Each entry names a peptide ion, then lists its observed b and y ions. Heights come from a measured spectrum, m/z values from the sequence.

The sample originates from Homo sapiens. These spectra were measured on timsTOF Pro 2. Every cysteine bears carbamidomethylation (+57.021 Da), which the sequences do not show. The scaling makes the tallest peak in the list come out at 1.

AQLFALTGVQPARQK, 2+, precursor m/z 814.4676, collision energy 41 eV
313.187 1.00 = b3
460.255 0.28 = b4
531.293 0.42 = b5
599.362 0.27 = y5
644.377 0.59 = b6
727.421 0.58 = y6
745.424 0.44 = b7
802.446 0.23 = b8
826.489 0.38 = y7
883.511 0.32 = y8
901.514 0.25 = b9
984.559 0.32 = y9
1029.573 0.45 = b10
1097.643 0.35 = y10
1126.625 0.18 = b11
1168.680 0.38 = y11
1315.748 0.31 = y12
1428.832 0.17 = y13
1481.822 0.50 = b14

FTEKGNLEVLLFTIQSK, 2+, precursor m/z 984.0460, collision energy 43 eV
362.203 0.55 = y3
475.287 0.82 = y4
723.404 0.53 = y6
790.409 0.67 = b7
919.452 1.00 = b8
1048.640 0.07 = y9
1177.683 0.51 = y10

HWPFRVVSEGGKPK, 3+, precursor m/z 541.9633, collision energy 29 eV
244.166 0.29 = y2
324.146 0.37 = b2
372.261 0.18 = y3
412.222 0.24 = b6²⁺
486.303 0.14 = y5
615.346 0.02 = y6
626.815 0.18 = b11²⁺
650.872 1.00 = y12²⁺
690.862 0.15 = b12²⁺
702.378 0.16 = y7
739.389 0.25 = b13²⁺
743.912 0.17 = y13²⁺
801.446 0.17 = y8
900.515 0.11 = y9

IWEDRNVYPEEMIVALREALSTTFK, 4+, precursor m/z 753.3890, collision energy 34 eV
300.171 0.54 = b2
407.696 0.55 = b6²⁺
457.230 0.46 = b7²⁺
538.762 0.27 = b8²⁺
583.309 0.23 = y5
587.288 0.24 = b9²⁺
618.851 0.30 = y11²⁺
668.385 0.49 = y12²⁺
724.927 0.32 = y13²⁺
767.430 0.19 = y7
790.447 0.34 = y14²⁺
814.384 0.31 = b6
854.969 0.33 = y15²⁺
913.453 0.35 = b7
919.490 0.33 = y16²⁺
968.016 1.00 = y17²⁺
1049.548 0.21 = y18²⁺
1076.516 0.27 = b8
1099.082 0.03 = y19²⁺
1302.611 0.03 = b10
1335.763 0.35 = y12

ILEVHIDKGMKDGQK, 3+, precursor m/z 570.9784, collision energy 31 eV
227.175 0.46 = b2
332.193 0.51 = y3
356.218 0.48 = b3
382.192 0.97 = y7²⁺
446.239 0.58 = y8²⁺
447.220 0.20 = y4
455.286 0.09 = b4
474.779 0.59 = b8²⁺
503.290 0.50 = b9²⁺
560.295 0.74 = y10²⁺
575.315 0.20 = y5
592.345 0.25 = b5
628.824 0.34 = y11²⁺
678.359 0.86 = y12²⁺
690.371 0.10 = b12²⁺
705.429 0.21 = b6
706.355 0.49 = y6
742.880 1.00 = y13²⁺
763.377 0.58 = y7
782.911 0.43 = b14²⁺
799.422 0.40 = y14²⁺
820.456 0.51 = b7
891.472 0.21 = y8
948.551 0.33 = b8
1005.573 0.25 = b9
1006.499 0.28 = y9
1119.583 0.28 = y10

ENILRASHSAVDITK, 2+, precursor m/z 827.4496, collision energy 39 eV
476.271 0.81 = y4
626.362 1.00 = b5
1008.522 0.69 = b9
1178.628 0.69 = b11
1406.739 0.65 = b13

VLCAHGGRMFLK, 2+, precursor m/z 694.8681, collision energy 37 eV
373.190 0.07 = b3
407.265 0.49 = y3
581.286 1.00 = b5
638.308 0.91 = b6
695.329 0.88 = b7
751.428 0.49 = y6
808.450 0.72 = y7
851.430 0.39 = b8
945.509 0.67 = y8
982.471 0.45 = b9
1016.546 0.30 = y9
1129.539 0.74 = b10
1176.577 0.60 = y10

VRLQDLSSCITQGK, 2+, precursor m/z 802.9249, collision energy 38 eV
433.241 1.00 = y4
612.346 0.68 = b5
706.355 0.71 = y6
725.430 0.94 = b6
793.387 0.82 = y7
880.419 0.63 = y8
993.503 0.54 = y9
1059.525 0.24 = b9
1172.609 0.57 = b10
1458.737 0.44 = b13

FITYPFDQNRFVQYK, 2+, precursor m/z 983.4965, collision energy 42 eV
310.176 0.45 = y2
362.207 0.16 = b3
438.235 0.63 = y3
525.271 0.62 = b4
1082.574 0.26 = y8
1126.520 1.00 = b9
1344.670 0.43 = y10
1441.722 0.44 = y11

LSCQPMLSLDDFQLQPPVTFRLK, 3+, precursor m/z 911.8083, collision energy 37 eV
361.154 0.98 = b3
416.298 0.45 = y3
430.771 0.44 = y7²⁺
479.298 0.55 = y8²⁺
489.213 0.75 = b4
563.366 0.29 = y4
586.265 0.52 = b5
664.414 0.36 = y5
717.306 0.33 = b6
737.432 0.57 = y12²⁺
763.482 0.35 = y6
794.946 0.51 = y13²⁺
830.390 0.74 = b7
852.459 0.59 = y14²⁺
860.535 0.16 = y7
909.001 0.43 = y15²⁺
917.422 0.44 = b8
952.517 0.39 = y16²⁺
957.588 0.67 = y8
1009.060 0.55 = y17²⁺
1074.580 0.55 = y18²⁺
1085.647 0.34 = y9
1123.106 1.00 = y19²⁺
1145.533 0.33 = b10
1187.135 0.44 = y20²⁺
1267.151 0.42 = y21²⁺
1294.156 0.25 = b22²⁺
1407.628 0.26 = b12

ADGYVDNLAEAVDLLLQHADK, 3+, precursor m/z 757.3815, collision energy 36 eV
244.093 0.54 = b3
407.156 0.27 = b4
470.236 0.48 = y4
506.225 0.45 = b5
576.325 0.52 = y10²⁺
598.294 0.44 = y5
611.843 0.42 = y11²⁺
621.251 0.42 = b6
676.364 0.26 = y12²⁺
711.378 0.29 = y6
711.883 0.46 = y13²⁺
735.294 0.25 = b7
824.462 0.77 = y7
825.446 0.29 = y15²⁺
848.378 0.03 = b8
882.960 0.35 = y16²⁺
932.494 1.00 = y17²⁺
937.547 0.03 = y8
969.484 0.28 = b18²⁺
1014.026 0.40 = y18²⁺
1042.537 0.39 = y19²⁺
1048.458 0.33 = b10
1052.573 0.44 = y9
1062.516 0.27 = b20²⁺
1100.050 0.26 = y20²⁺
1119.495 0.34 = b11
1151.642 0.29 = y10
1222.679 0.35 = y11
1333.591 0.03 = b13
1351.722 0.13 = y12
1422.759 0.23 = y13
1535.843 0.16 = y14

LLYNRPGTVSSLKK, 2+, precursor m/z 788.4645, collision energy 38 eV
275.208 0.99 = y2
388.292 1.00 = y3
660.383 0.53 = b5
915.505 0.65 = b8
1188.637 0.80 = b11
1301.721 0.32 = b12